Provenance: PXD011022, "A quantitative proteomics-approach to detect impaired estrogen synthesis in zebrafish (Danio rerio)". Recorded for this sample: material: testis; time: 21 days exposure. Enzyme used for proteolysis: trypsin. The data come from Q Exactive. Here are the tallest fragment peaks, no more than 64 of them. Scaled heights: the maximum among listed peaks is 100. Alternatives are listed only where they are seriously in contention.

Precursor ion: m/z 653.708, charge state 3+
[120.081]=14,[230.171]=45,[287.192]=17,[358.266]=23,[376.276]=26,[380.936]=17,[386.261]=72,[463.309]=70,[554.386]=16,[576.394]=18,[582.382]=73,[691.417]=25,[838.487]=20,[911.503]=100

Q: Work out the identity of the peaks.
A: F immonium 120.081 | intact tag 230.171 | b1 287.192 | a2 358.266 | y1 376.276 | b2 386.261 | y2 463.309 | a4 554.386 | y3 576.394 | b4 582.382 | y4 691.417 | y5 838.487 | b7 911.503

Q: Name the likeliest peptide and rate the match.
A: [TMT6plex]-GVPVVDDPLFDISK[TMT6plex] (prob. 99%)

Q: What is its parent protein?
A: Si:ch211-121a2.2 protein (si:ch211-121a2.2, A7MBU0), residues 355 to 368.

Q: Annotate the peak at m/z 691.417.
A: m/z 691.417, ion y4, the last 4 residues (DISK), charge 1+.